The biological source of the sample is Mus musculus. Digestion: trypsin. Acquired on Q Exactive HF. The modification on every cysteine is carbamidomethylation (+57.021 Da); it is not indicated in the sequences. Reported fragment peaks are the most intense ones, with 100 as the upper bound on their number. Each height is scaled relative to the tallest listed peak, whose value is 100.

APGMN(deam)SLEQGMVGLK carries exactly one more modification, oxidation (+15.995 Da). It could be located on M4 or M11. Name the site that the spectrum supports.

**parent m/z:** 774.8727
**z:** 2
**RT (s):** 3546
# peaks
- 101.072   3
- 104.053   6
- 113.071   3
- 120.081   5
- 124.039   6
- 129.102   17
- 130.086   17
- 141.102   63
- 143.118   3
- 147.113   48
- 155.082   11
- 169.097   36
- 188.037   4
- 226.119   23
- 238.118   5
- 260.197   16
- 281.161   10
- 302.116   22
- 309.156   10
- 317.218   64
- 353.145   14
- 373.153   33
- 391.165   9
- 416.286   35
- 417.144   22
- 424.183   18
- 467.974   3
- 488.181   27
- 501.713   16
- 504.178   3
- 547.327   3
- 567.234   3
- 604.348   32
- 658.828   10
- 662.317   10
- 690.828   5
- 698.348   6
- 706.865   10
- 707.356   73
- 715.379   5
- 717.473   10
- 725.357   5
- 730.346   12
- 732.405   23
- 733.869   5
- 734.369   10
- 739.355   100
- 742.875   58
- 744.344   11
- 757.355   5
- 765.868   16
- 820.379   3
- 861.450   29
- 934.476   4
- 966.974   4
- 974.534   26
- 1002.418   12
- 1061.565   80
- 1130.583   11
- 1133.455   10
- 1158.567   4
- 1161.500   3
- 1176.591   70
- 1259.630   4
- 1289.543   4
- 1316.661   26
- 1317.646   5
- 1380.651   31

Modification at M4 explains b4 at 373.153, y10 at 1061.565 and y11 at 1176.591; modification at M11 does not. site: M4 | peptide: APGM(ox)N(deam)SLEQGMVGLK.

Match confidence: 99%
Assignments: 101.072 imm(Q); 104.053 imm(M); 129.102 y1-H2O; 130.086 y1-NH3; 141.102 a2; 147.113 y1; 155.082 PG internal; 169.097 b2; 226.119 b3; 260.197 y2; 302.116 PGM(ox) internal; 309.156 b4-CH4SO; 317.218 y3; 373.153 b4; 416.286 y4; 417.144 PGM(ox)N(deam) internal; 424.183 b5-CH4SO; 488.181 b5; 504.178 PGM(ox)N(deam)S internal; 547.327 y5; 604.348 y6; 658.828 y13-CH4SO(2+); 662.317 y12(2+); 690.828 y13(2+); 707.356 y14-CH4SO(2+); 715.379 y7-NH3; 730.346 y14-H2O(2+); 732.405 y7; 739.355 y14(2+); 742.875 prec-CH4SO(2+); 765.868 prec-H2O(2+); 861.450 y8; 974.534 y9; 1002.418 b10; 1061.565 y10; 1133.455 b11; 1176.591 y11; 1259.630 y12-CH4SO; 1289.543 b13; 1380.651 y13